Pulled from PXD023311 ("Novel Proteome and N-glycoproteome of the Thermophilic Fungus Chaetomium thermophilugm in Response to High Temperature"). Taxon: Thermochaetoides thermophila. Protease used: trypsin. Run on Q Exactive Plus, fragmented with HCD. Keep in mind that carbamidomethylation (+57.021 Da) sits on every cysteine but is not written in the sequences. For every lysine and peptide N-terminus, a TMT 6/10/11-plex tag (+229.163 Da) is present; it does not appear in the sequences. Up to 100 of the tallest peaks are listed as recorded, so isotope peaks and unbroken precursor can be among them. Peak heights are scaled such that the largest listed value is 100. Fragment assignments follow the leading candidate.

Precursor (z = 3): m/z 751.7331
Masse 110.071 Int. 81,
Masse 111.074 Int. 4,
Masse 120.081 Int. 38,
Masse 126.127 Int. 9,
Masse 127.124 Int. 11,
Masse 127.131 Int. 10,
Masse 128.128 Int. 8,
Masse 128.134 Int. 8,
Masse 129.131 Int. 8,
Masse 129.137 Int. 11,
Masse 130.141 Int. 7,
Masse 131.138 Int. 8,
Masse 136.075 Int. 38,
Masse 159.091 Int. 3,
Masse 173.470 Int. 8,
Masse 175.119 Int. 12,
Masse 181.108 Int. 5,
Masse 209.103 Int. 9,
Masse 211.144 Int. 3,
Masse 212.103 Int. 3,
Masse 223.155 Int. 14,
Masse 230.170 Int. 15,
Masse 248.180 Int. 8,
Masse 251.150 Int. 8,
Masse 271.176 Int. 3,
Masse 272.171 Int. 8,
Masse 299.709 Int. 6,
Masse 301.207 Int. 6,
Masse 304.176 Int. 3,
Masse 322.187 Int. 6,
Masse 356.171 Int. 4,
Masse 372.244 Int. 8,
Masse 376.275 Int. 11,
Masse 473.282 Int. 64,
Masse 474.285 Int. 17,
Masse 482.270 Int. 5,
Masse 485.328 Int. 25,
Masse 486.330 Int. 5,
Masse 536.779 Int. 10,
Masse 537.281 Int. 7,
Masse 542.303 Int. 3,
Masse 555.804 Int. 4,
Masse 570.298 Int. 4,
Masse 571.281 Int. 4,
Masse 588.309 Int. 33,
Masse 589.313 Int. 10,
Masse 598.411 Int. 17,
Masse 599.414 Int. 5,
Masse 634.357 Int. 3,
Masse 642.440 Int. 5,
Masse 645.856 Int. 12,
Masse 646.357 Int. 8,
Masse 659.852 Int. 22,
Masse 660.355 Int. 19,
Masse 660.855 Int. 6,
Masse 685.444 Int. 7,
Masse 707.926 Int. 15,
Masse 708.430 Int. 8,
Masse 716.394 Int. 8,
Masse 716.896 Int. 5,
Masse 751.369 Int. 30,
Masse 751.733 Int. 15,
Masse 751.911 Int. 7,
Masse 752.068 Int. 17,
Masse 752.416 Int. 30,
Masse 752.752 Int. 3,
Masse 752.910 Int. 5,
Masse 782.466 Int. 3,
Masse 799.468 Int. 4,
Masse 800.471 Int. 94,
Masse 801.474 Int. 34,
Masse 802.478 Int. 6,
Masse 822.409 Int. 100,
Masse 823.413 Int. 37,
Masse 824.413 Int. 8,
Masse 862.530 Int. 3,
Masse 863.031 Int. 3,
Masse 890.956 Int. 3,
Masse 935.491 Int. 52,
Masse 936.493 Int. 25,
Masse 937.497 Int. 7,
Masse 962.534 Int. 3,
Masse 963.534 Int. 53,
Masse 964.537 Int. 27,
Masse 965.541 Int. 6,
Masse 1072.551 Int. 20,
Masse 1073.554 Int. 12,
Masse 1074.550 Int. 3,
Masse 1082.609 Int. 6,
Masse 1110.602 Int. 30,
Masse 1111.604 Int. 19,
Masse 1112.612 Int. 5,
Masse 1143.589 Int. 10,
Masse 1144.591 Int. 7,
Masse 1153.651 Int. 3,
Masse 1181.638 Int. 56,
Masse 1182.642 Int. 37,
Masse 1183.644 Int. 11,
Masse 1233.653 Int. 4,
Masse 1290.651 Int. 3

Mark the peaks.
110.071 -> immonium H; 111.074 -> immonium H 13C; 120.081 -> immonium F; 126.127 -> reporter ion; 127.124 -> reporter ion; 127.131 -> reporter ion; 128.128 -> reporter ion; 128.134 -> reporter ion; 129.131 -> reporter ion; 129.137 -> reporter ion; 130.141 -> reporter ion; 131.138 -> reporter ion; 136.075 -> immonium Y; 175.119 -> y1; 181.108 -> internal AH-28; 209.103 -> internal AH; 223.155 -> internal HI-28; 230.170 -> intact tag; 251.150 -> internal HI; 271.176 -> y2-17; 301.207 -> b1; 322.187 -> internal AHI; 356.171 -> internal FAH; 372.244 -> b2; 473.282 -> y4; 474.285 -> y4 13C; 485.328 -> b3; 486.330 -> b3 13C; 536.779 -> y9^2; 537.281 -> y9^2 13C; 571.281 -> y5-17; 588.309 -> y5; 589.313 -> y5 13C; 598.411 -> b4; 599.414 -> b4 13C; 659.852 -> b10^2; 660.355 -> b10^2 13C; 660.855 -> b10^2 13C2; 685.444 -> b5; 716.394 -> b11^2; 716.896 -> b11^2 13C; 751.733 -> p^3; 752.068 -> p^3 13C; 782.466 -> b6-18; 800.471 -> b6; 801.474 -> b6 13C; 802.478 -> b6 13C2; 822.409 -> y7; 823.413 -> y7 13C; 824.413 -> y7 13C2; 890.956 -> b14^2; 935.491 -> y8; 936.493 -> y8 13C; 937.497 -> y8 13C2; 963.534 -> b7; 964.537 -> b7 13C; 965.541 -> b7 13C2; 1072.551 -> y9; 1073.554 -> y9 13C; 1074.550 -> y9 13C2; 1082.609 -> a8; 1110.602 -> b8; 1111.604 -> b8 13C; 1112.612 -> b8 13C2; 1143.589 -> y10; 1144.591 -> y10 13C; 1153.651 -> a9; 1181.638 -> b9; 1182.642 -> b9 13C; 1183.644 -> b9 13C2; 1290.651 -> y11

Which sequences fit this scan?
AALLSDYFAHIAYN[+0.9840]GQLR (secure, 99%)

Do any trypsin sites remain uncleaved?
No, none.

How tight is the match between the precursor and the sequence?
Since the calculated m/z is 751.7337, the error works out to -0.8 ppm.